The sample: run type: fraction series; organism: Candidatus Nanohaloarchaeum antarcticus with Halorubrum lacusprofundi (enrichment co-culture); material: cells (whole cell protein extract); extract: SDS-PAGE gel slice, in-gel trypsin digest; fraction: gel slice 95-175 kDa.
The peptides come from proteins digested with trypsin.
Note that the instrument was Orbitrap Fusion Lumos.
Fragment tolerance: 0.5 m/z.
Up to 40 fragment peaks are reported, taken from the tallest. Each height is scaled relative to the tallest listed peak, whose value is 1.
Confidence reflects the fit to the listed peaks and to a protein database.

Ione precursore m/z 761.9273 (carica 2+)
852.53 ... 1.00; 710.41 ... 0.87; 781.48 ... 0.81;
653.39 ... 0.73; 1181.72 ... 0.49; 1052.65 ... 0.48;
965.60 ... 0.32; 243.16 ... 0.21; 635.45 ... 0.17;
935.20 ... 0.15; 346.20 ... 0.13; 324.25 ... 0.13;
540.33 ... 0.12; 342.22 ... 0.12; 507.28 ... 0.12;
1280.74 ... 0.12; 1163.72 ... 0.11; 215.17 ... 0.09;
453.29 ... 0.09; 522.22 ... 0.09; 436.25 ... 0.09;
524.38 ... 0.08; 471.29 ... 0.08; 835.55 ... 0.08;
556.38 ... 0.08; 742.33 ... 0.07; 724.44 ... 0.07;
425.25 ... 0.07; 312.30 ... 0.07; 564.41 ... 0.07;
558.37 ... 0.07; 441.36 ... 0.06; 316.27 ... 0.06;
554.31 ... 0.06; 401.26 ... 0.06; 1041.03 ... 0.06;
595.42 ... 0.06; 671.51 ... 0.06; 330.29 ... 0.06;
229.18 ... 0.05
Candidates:
  ELVESLAAGPPIAQK (high)
Modifications: none; Molecular formula: C68H115N17O22; Calculated monoisotopic mass: 1521.8403 Da; Precursor mass error: -0.1 ppm; Intensity explained: 85%; Bonds covered: 10 of 14; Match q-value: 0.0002; Precursor neutral mass: 1521.840 Da; Order not shown by the fragments: E1-L2, P11-I12, A13-K15
Ions assigned:
215.17: a2
243.16: b2
324.25: b3-H2O
342.22: b3
346.20: y3
441.36: y4-H2O
453.29: b4-H2O
471.29: b4
540.33: b5-H2O
556.38: y5
558.37: b5
635.45: y6-H2O
653.39: y6
671.51: b6
710.41: y7
724.44: b7-H2O
742.33: b7
781.48: y8
835.55: y9-NH3
852.53: y9
965.60: y10
1052.65: y11
1163.72: y12-H2O
1181.72: y12
1280.74: y13